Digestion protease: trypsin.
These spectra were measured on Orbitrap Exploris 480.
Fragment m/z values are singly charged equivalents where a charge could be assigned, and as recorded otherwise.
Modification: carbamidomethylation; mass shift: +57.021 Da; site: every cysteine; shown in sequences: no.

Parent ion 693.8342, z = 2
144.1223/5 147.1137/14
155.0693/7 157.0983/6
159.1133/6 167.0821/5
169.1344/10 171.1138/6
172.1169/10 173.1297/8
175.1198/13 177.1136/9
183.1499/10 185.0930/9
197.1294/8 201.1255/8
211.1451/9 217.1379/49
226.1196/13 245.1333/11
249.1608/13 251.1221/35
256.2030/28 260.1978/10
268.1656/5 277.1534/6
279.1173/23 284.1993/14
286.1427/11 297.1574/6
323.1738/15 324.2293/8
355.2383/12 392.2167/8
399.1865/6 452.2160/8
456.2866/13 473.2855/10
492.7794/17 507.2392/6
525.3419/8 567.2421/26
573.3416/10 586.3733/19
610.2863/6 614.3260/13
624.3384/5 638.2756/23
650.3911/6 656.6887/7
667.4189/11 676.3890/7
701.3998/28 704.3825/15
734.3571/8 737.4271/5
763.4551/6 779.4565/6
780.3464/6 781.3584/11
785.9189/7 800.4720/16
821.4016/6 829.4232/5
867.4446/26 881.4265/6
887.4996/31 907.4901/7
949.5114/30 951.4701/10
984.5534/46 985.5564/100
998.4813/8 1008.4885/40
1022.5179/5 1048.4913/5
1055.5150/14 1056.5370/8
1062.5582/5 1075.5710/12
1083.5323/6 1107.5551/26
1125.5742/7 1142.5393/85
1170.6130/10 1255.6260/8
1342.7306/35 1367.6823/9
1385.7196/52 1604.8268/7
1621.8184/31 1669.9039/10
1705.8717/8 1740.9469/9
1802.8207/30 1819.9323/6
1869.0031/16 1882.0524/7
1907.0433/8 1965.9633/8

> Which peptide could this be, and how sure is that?
MISGMYMGELVR [99%]

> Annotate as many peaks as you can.
175.1198 [y1] | 217.1379 [a2] | 245.1333 [b2] | 573.3416 [y5] | 704.3825 [y6] | 867.4446 [y7] | 998.4813 [y8] | 1055.5150 [y9] | 1142.5393 [y10] | 1255.6260 [y11]